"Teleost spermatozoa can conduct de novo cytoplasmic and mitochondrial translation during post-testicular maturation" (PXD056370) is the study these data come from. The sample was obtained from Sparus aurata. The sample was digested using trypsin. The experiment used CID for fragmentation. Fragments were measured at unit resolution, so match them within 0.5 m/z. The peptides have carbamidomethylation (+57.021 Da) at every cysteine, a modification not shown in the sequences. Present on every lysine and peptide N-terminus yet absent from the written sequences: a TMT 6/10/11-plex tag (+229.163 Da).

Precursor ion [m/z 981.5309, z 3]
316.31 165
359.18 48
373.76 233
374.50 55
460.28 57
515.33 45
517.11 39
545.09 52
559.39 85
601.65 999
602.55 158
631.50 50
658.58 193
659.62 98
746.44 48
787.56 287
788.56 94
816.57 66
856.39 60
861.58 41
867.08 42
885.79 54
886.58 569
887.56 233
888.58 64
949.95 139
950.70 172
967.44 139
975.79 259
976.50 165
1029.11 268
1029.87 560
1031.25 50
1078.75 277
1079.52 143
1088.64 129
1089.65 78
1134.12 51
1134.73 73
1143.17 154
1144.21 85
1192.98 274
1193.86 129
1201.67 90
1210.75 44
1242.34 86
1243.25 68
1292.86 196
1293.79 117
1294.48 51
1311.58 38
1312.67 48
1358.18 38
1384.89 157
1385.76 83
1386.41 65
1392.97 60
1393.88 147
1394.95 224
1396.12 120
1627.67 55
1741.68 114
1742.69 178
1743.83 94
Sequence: ETVVEVPNITWEDIGGLDDVKR (0.99)
Chemical formula: C125[13C]8H214N30[15N]2O42 | Calculated monoisotopic mass: 2941.5802 Da | Mass error: -3.2 ppm | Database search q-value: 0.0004 | Taxon: Sparus aurata
Peaks accounted for: {"y3^2": 316.31, "b1": 359.18, "y4^2": 373.76, "b2": 460.28, "y2-17": 515.33, "b3": 559.39, "y9^2": 601.65, "y3": 631.50, "b4": 658.58, "b4 iso1": 659.62, "y4": 746.44, "b5": 787.56, "b5 iso1": 788.56, "y12^2": 816.57, "y5": 861.58, "y13^2": 867.08, "b6": 886.58, "b6 iso1": 887.56, "precursor-18^3": 975.79, "y16^2": 1029.11, "y17^2": 1078.75, "y8": 1088.64, "y8 iso1": 1089.65, "y18-18^2": 1134.12, "y18^2": 1143.17, "y19^2": 1192.98, "y9": 1201.67, "b9": 1210.75, "y20^2": 1242.34, "y21^2": 1292.86, "b21^2": 1384.89}